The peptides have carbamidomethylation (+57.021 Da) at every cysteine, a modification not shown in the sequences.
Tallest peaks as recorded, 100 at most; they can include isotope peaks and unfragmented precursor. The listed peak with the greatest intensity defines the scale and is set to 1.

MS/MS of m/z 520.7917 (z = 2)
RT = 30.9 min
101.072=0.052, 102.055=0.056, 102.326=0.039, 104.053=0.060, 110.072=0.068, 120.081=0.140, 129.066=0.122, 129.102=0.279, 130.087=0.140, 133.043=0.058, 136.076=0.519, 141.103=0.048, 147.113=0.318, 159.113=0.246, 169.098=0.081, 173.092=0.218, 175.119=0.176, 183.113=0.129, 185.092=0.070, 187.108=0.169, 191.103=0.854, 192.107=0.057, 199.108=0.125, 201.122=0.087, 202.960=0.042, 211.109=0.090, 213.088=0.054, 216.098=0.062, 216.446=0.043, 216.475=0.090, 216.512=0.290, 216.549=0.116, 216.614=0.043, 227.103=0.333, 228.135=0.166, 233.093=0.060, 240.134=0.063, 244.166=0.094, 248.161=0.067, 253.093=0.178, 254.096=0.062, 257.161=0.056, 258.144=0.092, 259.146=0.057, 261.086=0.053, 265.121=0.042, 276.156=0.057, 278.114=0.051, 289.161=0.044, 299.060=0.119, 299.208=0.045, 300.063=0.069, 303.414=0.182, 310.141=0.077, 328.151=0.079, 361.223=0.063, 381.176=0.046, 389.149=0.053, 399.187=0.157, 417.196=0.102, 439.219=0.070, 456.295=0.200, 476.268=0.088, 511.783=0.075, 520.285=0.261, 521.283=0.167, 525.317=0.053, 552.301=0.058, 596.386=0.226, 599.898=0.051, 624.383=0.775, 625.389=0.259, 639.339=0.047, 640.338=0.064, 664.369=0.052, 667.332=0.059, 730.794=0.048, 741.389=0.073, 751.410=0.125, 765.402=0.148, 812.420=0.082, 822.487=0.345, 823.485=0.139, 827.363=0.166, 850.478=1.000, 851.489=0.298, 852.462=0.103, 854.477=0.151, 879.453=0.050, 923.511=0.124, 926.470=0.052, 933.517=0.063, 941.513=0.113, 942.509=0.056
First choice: VSIRPAPETA - confident, 99%
Formula: C45H77N13O15
Error: +2.5 ppm
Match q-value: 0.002
Protein's organism: Mus musculus
Observed mass: 1039.569 Da
Peptide ends: one end was not made by the enzyme
Order not shown by the fragments: P5-A6
Peak labels:
102.055	E immonium
159.113	a2
169.098	b2-H2O
173.092	y2-H2O
187.108	b2
191.103	y2
192.107	y2 iso1
310.141	internal PET-H2O
328.151	internal PET
361.223	b7²⁺
399.187	y4-H2O
417.196	y4
456.295	b4
476.268	b9²⁺
511.783	precursor-H2O²⁺
596.386	a6
624.383	b6
625.389	b6 iso1
741.389	y7
822.487	a8
823.485	a8 iso1
850.478	b8
854.477	y8
933.517	b9-H2O
941.513	y9
942.509	y9 iso1

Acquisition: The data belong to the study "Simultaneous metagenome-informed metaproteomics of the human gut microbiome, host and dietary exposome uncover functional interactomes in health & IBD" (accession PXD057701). Species listed for the study: Homo sapiens and Mus musculus. The peptides result from digestion with trypsin. Fragmentation was carried out by HCD.